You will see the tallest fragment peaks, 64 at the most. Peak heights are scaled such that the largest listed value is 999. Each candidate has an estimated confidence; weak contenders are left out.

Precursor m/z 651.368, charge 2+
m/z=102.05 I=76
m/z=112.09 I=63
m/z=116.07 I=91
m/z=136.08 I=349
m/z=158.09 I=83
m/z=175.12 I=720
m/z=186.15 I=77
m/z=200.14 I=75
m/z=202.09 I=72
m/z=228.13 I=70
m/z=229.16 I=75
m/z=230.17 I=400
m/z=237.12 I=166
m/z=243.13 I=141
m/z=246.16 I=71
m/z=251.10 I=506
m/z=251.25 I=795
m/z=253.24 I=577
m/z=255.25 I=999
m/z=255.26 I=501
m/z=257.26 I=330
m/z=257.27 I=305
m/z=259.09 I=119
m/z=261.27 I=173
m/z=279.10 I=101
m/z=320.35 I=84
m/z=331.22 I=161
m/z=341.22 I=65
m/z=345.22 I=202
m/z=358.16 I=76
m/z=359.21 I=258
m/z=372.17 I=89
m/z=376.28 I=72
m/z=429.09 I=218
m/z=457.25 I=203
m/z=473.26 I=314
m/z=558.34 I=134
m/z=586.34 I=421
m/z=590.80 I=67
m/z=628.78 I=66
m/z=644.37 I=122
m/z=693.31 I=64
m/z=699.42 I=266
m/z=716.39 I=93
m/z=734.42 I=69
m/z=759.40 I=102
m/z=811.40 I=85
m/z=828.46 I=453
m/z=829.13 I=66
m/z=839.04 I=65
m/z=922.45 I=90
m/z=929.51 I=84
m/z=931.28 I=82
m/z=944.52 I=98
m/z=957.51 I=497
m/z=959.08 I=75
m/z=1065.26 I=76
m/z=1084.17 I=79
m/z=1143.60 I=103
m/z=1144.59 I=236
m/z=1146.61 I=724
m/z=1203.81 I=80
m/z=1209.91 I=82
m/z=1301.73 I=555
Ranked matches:
1) [TMT6plex]-ENLLEEVAR: 0.99
Theoretical neutral mass: 1300.7190 Da
Bond coverage: 8 of 8
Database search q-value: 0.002
Neutral mass: 1300.721 Da
Residues whose order the peaks leave open: none
Fragment matches:
imm E 102.05
imm R-17 112.09
y(1)-17 158.09
y(1) 175.12
cleaved tag 230.17
y(2) 246.16
a(1) 331.22
internal-NLL 341.22
y(3) 345.22
internal-EEV 358.16
b(1) 359.21
internal-LEE 372.17
b(2) 473.26
a(3) 558.34
b(3) 586.34
b(4) 699.42
y(6) 716.39
b(5) 828.46
b(6) 957.51
parent 1301.73

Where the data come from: Taxonomy: Cyprinodon variegatus. Sample details: run type: fraction series; material: liver; sex: male; TMT mix: 5 ethinyl estradiol 100 ng/L pools and 5 solvent control (DMSO) pools; time: 7 days exposure. Proteins were digested with trypsin. Instrument: LTQ Orbitrap Elite.